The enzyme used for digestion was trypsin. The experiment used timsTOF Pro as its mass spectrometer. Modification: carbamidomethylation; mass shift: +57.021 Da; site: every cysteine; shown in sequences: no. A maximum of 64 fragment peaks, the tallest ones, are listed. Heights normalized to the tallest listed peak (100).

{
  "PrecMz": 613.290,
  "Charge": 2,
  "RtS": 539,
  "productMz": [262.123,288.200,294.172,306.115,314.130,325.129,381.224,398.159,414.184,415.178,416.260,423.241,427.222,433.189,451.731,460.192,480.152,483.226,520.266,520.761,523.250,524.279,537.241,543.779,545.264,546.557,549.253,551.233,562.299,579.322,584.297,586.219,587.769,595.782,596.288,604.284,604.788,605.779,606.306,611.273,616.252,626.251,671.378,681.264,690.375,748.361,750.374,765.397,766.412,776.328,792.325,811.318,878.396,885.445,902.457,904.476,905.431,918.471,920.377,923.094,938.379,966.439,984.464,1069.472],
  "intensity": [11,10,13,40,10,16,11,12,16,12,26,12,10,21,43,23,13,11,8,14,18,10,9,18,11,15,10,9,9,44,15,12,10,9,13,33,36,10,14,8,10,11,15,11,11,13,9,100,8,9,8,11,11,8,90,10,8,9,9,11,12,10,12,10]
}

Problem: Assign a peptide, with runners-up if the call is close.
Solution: EGHHWYQLR - 0.99

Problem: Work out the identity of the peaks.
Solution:
765.397  y(5)
902.457  y(6)
579.322  y(4)
451.731  y(6) 2+
306.115  b(3)-H2O
604.788  p-NH3 2+
604.284  p-H2O 2+
416.260  y(3)
748.361  y(5)-NH3
938.379  b(7)
288.200  y(2)
562.299  y(4)-NH3
920.377  b(7)-H2O
520.266  y(7) 2+
792.325  b(6)-H2O
885.445  y(6)-NH3

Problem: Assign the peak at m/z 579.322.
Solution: Peak at m/z 579.322, assigned y(4): the last 4 residues (YQLR), charge 1+.

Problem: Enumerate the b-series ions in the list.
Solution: b7.

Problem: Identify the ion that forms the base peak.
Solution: m/z 765.397: y(5), the last 5 residues (WYQLR), charge 1+.